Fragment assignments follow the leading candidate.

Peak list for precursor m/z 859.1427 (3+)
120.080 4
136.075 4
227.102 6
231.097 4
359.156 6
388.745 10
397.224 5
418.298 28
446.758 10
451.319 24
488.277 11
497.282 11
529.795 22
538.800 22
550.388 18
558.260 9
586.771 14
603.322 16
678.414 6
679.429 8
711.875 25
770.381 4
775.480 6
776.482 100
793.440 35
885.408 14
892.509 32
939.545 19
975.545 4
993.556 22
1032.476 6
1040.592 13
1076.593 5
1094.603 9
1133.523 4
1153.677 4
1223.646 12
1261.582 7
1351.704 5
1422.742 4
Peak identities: 776.482: y4; 793.440: b4; 892.509: b5; 418.298: b1; 451.319: y1; 993.556: b6; 939.545: y5; 550.388: y2; 1040.592: y6; 1223.646: b8; 388.745: y4++; 1094.603: b7; 679.429: y3; 359.156: internal TEQ; 678.414: b3; 227.102: internal PE; 1076.593: b7-H2O; 1351.704: b9; 1422.742: b10; 975.545: b6-H2O; 1153.677: y7; 231.097: internal TE; 136.075: immonium Y
Sequence: [TMTpro]-LPYDVTTEQALTYPEVK[TMTpro], very strong
Mods: a TMTpro tag on the N-terminus and a TMTpro tag on K17
Calculated monoisotopic mass: 2574.4078 Da
Matched intensity: 67%
Cleavages seen: 15 of 16
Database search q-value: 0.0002
Protein's organism: Homo sapiens
Neutral mass: 2574.406 Da

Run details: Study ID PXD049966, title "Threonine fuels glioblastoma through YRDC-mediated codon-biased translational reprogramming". Species: Homo sapiens. The study asks how threonine and the tRNA t6A-modifying enzyme YRDC support elevated translation in glioblastoma stem cells. Proteomes of patient-derived glioblastoma stem cells grown in control or threonine-altered medium were compared using multiplexed TMTpro labelling. Conditions of this sample: strain: GSC456; material: glioblastoma stem cells; health: glioblastoma; fraction: 04. The peptides come from proteins digested with trypsin. Spectra were acquired by HCD fragmentation; the instrument was Orbitrap Fusion Lumos.